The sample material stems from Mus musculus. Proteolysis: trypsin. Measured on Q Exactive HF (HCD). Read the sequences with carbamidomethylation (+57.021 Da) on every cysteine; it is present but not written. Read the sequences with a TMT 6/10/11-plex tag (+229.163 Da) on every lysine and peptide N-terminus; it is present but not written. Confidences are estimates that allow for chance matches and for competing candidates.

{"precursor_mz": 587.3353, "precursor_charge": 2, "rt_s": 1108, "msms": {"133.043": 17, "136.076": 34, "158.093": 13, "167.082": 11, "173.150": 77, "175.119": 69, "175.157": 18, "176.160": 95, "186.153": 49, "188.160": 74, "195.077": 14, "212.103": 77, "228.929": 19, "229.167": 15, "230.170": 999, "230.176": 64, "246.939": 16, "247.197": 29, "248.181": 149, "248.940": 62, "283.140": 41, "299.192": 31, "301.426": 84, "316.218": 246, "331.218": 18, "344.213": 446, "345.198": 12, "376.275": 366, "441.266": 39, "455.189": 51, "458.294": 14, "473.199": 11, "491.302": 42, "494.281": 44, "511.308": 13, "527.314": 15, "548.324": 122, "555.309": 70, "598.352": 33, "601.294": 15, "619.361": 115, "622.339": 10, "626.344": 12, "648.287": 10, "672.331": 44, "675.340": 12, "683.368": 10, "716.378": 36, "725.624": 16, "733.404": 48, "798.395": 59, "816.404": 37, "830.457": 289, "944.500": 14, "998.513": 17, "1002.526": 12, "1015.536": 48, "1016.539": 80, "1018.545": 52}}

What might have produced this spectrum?
NPNAGDK (prob. 0.99)

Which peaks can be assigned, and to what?
376.28 is y1, 491.30 is y2, 548.32 is y3, 619.36 is y4, 733.40 is y5, 830.46 is y6, 344.21 is b1, 441.27 is b2, 555.31 is b3, 626.34 is b4, 683.37 is b5, 798.40 is b6, 716.38 is y5-NH3, 316.22 is a1, 527.31 is a3, 598.35 is a4, 212.10 is int(PN), 283.14 is int(PNA), 455.19 is int(PNAGD), 230.17 is cleaved tag

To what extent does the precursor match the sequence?
The mass error is +0.4 ppm, as the calculated m/z is 587.3350.